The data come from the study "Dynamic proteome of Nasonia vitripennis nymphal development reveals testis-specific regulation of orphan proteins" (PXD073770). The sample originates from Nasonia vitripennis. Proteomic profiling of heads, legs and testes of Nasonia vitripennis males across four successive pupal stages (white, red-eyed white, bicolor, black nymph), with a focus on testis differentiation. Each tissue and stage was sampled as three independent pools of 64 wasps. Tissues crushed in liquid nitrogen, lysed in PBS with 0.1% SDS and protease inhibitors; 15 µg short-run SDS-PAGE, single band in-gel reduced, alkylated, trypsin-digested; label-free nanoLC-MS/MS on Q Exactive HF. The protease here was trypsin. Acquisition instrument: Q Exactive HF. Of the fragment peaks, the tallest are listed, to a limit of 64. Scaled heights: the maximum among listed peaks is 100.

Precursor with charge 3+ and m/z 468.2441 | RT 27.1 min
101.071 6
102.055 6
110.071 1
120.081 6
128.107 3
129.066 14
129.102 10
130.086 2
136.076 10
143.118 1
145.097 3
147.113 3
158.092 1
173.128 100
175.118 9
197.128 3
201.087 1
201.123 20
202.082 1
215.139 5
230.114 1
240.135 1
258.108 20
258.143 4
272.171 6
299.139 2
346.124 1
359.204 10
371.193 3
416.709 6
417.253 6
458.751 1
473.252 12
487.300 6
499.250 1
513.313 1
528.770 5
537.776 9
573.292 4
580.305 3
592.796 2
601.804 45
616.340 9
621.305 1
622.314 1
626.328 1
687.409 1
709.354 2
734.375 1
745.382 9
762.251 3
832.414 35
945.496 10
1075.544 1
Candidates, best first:
* SLGAEISEEKSPR (0.99)
PTMs: none; Chemical formula: C58H99N17O23; Intensity explained: 82%; Cleavages seen: 11 of 12; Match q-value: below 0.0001; Protein: Eukaryotic translation initiation factor 3 subunit M (100114669, A0A7M7LIV1); Residues: 25-37; Observed mass: 1401.710 Da; Residues whose order the peaks leave open: S1-L2
Labelled peaks:
| m/z | ion |
|---|---|
| 173.13 | a2 |
| 601.80 | y11^2 |
| 832.41 | y7 |
| 201.12 | b2 |
| 258.11 | int(GAE) |
| 129.07 | int(GA) |
| 473.25 | y8^2 |
| 359.20 | y3 |
| 945.50 | y8 |
| 616.34 | y5 |
| 745.38 | y6 |
| 175.12 | y1 |
| 537.78 | y9^2 |
| 101.07 | int(GA-CO) |
| 416.71 | y7^2 |
| 272.17 | y2 |
| 487.30 | y4 |
| 102.06 | E immonium |
| 528.77 | y9-H2O^2 |
| 573.29 | y10^2 |
| 258.14 | b3 |
| 371.19 | int(LGAE) |
| 592.80 | y11-H2O^2 |
| 201.09 | int(AE) |
| 346.12 | int(SEE) |
| 240.14 | b3-H2O |
| 158.09 | y1-NH3 |